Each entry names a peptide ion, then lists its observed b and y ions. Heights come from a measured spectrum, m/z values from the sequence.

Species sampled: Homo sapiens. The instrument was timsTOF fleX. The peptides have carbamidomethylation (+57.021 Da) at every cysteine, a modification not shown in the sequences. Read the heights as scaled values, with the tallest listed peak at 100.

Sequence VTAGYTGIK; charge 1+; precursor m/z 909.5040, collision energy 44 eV
593.293 88 b6
638.351 15 y6
650.314 74 b7
709.388 86 y7
763.398 53 b8
810.436 100 y8

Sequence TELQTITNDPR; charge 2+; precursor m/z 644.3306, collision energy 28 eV
231.098 19 b2
272.172 55 y2
344.182 22 b3
387.199 14 y3
472.240 28 b4
501.242 41 y4
573.288 15 b5
602.289 80 y5
686.372 16 b6
715.373 50 y6
787.420 16 b7
816.421 100 y7
901.463 15 b8
944.480 31 y8
1016.490 37 b9
1057.564 48 y9
1186.606 7 y10

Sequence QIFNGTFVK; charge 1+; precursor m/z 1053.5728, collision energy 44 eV
393.250 100 y3
503.261 46 b4
560.283 34 b5
665.362 53 y6
808.399 9 b7
812.430 48 y7

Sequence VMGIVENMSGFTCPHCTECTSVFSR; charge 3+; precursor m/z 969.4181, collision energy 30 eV
401.222 39 b4
500.290 77 b5
740.819 66 y12++
743.376 40 b7
874.416 100 b8
1016.919 49 y17++
1199.983 35 b21++
1253.516 77 y21++

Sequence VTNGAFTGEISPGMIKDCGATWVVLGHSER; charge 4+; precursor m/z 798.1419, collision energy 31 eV
399.217 100 y7++
443.225 38 b5
528.253 49 y4
585.274 45 y5
590.293 70 b6
698.358 50 y6
748.362 69 b8
797.426 67 y7
896.495 9 y8
1057.020 48 y19++
1250.110 50 y23++

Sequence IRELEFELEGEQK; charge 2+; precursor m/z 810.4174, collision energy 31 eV
461.235 94 y4
590.278 78 y5
641.362 76 b5
703.362 28 y6
917.473 100 b7
1030.557 49 b8
1159.599 10 b9